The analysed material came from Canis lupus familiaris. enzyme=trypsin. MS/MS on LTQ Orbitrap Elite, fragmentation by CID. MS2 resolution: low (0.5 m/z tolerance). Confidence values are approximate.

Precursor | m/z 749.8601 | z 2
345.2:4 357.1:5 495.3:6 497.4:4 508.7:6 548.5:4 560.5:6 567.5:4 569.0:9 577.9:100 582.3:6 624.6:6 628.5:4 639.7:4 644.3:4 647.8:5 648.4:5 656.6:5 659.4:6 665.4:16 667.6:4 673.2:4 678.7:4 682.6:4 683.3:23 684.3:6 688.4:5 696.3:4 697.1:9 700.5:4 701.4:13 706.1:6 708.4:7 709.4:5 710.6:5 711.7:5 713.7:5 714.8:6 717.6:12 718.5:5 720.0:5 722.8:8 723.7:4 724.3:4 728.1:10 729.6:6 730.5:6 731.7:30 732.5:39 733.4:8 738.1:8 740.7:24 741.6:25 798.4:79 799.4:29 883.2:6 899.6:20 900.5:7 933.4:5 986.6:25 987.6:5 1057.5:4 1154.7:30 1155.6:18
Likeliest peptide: GEGTPASTPGPTEAAR (very high, 99%)
Modifications: none
Chemical formula: C61H99N19O25
Theoretical neutral mass: 1497.7059 Da
Mass error: -0.2 ppm
Explained intensity: 51%
Cleavages seen: 5 of 15
Observed mass: 1497.706 Da
Marked peaks:
345.2 4 b4
357.1 5 none
495.3 6 b6-H2O
497.4 4 none
508.7 6 none
548.5 4 none
560.5 6 none
567.5 4 none
569.0 9 y12-H2O^2
577.9 100 y12^2
582.3 6 b7-H2O
624.6 6 none
628.5 4 none
639.7 4 none
644.3 4 y6
647.8 5 none
648.4 5 none
656.6 5 none
659.4 6 none
665.4 16 none
667.6 4 none
673.2 4 none
678.7 4 none
682.6 4 none
683.3 23 b8-H2O
684.3 6 b8-H2O isotope
688.4 5 none
696.3 4 none
697.1 9 none
700.5 4 none
701.4 13 y7 or b8
706.1 6 none
708.4 7 none
709.4 5 none
710.6 5 none
711.7 5 none
713.7 5 none
714.8 6 none
717.6 12 none
718.5 5 none
720.0 5 none
722.8 8 none
723.7 4 none
724.3 4 none
728.1 10 none
729.6 6 none
730.5 6 none
731.7 30 none
732.5 39 none
733.4 8 none
738.1 8 none
740.7 24 prec-H2O^2
741.6 25 none
798.4 79 y8 or b9
799.4 29 none
883.2 6 none
899.6 20 y9
900.5 7 y9 isotope
933.4 5 none
986.6 25 y10
987.6 5 y10 isotope
1057.5 4 y11
1154.7 30 y12
1155.6 18 y12 isotope